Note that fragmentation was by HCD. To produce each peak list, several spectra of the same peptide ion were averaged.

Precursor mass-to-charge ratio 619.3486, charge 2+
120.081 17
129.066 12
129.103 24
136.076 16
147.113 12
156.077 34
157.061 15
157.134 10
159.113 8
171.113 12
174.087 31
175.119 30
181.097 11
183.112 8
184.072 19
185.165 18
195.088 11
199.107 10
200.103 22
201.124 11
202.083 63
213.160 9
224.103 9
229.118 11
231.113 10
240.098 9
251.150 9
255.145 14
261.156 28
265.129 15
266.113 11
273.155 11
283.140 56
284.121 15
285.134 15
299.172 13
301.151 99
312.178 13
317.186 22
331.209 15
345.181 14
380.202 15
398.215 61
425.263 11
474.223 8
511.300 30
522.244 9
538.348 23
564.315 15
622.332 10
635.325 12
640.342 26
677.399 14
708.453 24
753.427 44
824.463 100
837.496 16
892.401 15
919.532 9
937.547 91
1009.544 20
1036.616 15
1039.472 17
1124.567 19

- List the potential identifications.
  1. NSVIALELHGGK, secure

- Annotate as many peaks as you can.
  129.103: y1-H2O | 147.113: y1 | 174.087: a2 | 184.072: b2-H2O | 185.165: int VI-CO | 195.088: int HG | 202.083: b2 | 213.160: int VI | 251.150: int LH | 261.156: y3 | 273.155: a3 | 283.140: b3-H2O | 284.121: b3-NH3 | 301.151: b3 | 380.202: y4-H2O | 398.215: y4 | 511.300: y5 | 622.332: y6-H2O | 640.342: y6 | 753.427: y7 | 824.463: y8 | 919.532: y9-H2O | 937.547: y9 | 1036.616: y10

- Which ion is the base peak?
  The ion y8 gives the peak at m/z 824.463; it corresponds to the last 8 residues (ALELHGGK), charge 1+.

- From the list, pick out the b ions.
  b2 and b3.

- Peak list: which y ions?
  y1, y3, y4, y5, y6, y7, y8, y9 and y10.

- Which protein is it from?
  Glutaminase 1 (glsA1, P77454), residues 99 to 110.